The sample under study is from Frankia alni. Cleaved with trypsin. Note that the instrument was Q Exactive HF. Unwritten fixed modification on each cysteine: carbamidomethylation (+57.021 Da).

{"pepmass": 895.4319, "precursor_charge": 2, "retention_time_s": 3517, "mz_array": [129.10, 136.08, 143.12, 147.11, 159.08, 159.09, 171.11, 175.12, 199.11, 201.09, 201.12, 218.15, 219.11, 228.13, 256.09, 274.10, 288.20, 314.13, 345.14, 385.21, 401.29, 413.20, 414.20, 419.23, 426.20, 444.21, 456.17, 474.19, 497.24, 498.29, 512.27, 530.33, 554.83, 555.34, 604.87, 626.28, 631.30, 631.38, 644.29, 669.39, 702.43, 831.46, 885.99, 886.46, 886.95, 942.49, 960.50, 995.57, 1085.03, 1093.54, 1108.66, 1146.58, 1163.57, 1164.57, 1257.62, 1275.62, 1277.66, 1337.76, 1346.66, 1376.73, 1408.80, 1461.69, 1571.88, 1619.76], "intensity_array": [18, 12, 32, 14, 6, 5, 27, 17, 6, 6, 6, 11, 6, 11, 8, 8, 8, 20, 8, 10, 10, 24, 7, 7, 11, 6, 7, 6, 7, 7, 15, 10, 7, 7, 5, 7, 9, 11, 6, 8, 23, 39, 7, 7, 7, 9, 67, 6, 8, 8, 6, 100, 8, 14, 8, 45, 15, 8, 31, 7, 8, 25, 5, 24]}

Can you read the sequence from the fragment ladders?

Neutral precursor mass: 1788.849 Da, from m/z 895.4319 at charge 2+.

Beginning at water plus a proton (19.018), read the y ions from the C-terminus:
y1 175.12: +156.10 = R
y2 288.20: +113.08 = L/I
y3 401.29: +113.09 = L/I
y4 530.33: +129.04 = E
y5 631.38: +101.05 = T
y7 831.46: +200.08 = maybe A + E; order not shown
y8 960.50: +129.04 = E
y9 1146.58: +186.08 = W
y10 1275.62: +129.04 = E
y11 1346.66: +71.04 = A
y12 1461.69: +115.03 = D
y14 1619.76: +158.07 = maybe A + S, or G + T; order not shown
From the last y ion up to MH+: 170.10 = maybe A + V, or G + L/I; order not shown

The b ions, taken from the N-terminus, build up from a proton (1.007):
b2 171.11: +170.10 = maybe A + V, or G + L/I; order not shown
b3 228.13: +57.02 = G
b5 444.21: +216.08 = maybe D + T, or E + S; order not shown
b7 644.29: +200.08 = maybe A + E; order not shown

Joining the ladders at b 228.13 and y 1461.69: 101.04 = T

That gives <170.10>GTDAEWE<200.08>TELLR; these steps do not settle the rest. Each L may be isoleucine.

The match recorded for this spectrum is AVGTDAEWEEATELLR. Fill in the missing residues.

AV accounts for the 170.10 gap (calc. 170.106).
EA accounts for the 200.08 gap (calc. 200.080).
The peptide's calculated mass is 1788.853 Da.

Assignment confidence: very strong
Peak annotations: 143.12 a2+, 159.08 internal-GT, 159.09 immonium W, 171.11 b2+, 175.12 y1+, 201.09 internal-AE, 228.13 b3+, 256.09 internal-GTD-H2O, 274.10 internal-GTD, 288.20 y2+, 345.14 internal-GTDA, 401.29 y3+, 426.20 b5-H2O+, 444.21 b5+, 497.24 b6-H2O+, 530.33 y4+, 626.28 b7-H2O+, 631.38 y5+, 644.29 b7+, 831.46 y7+, 942.49 y8-H2O+, 960.50 y8+, 1146.58 y9+, 1257.62 y10-H2O+, 1275.62 y10+, 1346.66 y11+, 1461.69 y12+, 1619.76 y14+